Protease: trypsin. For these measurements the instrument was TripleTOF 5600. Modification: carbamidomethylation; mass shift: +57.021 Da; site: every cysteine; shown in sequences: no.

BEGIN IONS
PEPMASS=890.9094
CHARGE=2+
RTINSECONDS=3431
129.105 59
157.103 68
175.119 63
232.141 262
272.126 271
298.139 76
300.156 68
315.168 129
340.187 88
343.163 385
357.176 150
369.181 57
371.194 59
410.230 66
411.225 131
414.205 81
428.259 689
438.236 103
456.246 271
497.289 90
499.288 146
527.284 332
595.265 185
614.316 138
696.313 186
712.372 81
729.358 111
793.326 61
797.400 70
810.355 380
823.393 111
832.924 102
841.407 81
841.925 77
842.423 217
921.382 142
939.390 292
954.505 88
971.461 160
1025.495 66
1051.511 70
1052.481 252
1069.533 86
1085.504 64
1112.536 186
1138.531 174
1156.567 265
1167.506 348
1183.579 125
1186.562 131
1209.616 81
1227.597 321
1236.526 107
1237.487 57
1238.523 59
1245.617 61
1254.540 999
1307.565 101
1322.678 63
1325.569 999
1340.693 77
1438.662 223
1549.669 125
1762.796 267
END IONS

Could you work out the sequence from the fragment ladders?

With m/z 890.9094 and charge 2+, the precursor has a neutral mass of 1779.804 Da.

y ladder (C-terminus first), start = water + proton (19.018):
y1 175.119: +156.101 = R
y2 232.141: +57.022 = G
y4 428.259: +196.118 = a mass that would fit P + V
y5 595.265: +167.006 = S(+79.97)
y6 696.313: +101.048 = T
y7 810.355: +114.042 = N
y8 939.390: +129.035 = E
y9 1052.481: +113.091 = L/I
y10 1167.506: +115.025 = D
y11 1254.540: +87.034 = S
y12 1325.569: +71.029 = A
y13 1438.662: +113.093 = L/I
Intact peptide (MH+) less the final y ion: 342.15 = a gap (residues unknown)

b-ion ladder, read starting at the N-terminus, from a single proton (1.007):
b? 272.126: +271.119 = a mass that would fit D + R
b? 343.163: +71.037 = A
b? 456.246: +113.083 = L/I
b? 527.284: +71.038 = A
b? 614.316: +87.032 = S
b? 842.423: +228.107 = a mass that would fit D + L/I, or E + V, or M + P
b? 971.461: +129.038 = E
b? 1085.504: +114.043 = N
b? 1186.562: +101.058 = T
b? 1549.669: +363.107 = a gap (residues unknown)
From the last b ion to the whole peptide (MH+ - H2O): 213.13 = a mass that would fit G + R

These singly charged ions give only part of the sequence: [271.119]ALASDLENTS(+79.97)[196.118]GR. L stands for leucine or isoleucine, which have the same mass.

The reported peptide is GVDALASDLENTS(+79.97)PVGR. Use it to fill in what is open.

- GVD: calculated 271.117, observed 271.119
- PV: calculated 196.121, observed 196.118
Whole peptide: calculated 1779.804 Da, measured 1779.804.

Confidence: very strong
Labelled peaks: y1 (175.12), y2 (232.14), y4 (428.26), y5 (595.27), y6 (696.31), y7 (810.36), y8 (939.39), y9 (1052.48), y10 (1167.51), y11 (1254.54), y12 (1325.57), y13 (1438.66), b3 (272.13), b4 (343.16), b5 (456.25), b6 (527.28), b7 (614.32), b9 (842.42), b10 (971.46), b11 (1085.50), b12 (1186.56), b15 (1549.67), y5-H3PO4 (497.29), y7-H3PO4 (712.37), y7-NH3 (793.33), y8-H3PO4 (841.41), y8-H2O (921.38), y9-H3PO4 (954.51), y10-H3PO4 (1069.53), y11-H3PO4 (1156.57), y11-H2O (1236.53), y11-NH3 (1237.49), y12-H3PO4 (1227.60), y12-H2O (1307.57), y13-H3PO4 (1340.69), b5-H2O (438.24), a4 (315.17), a6 (499.29), parent-H3PO4²⁺ (841.93), internal-DAL (300.16), internal-LEN (357.18), internal-DALA (371.19)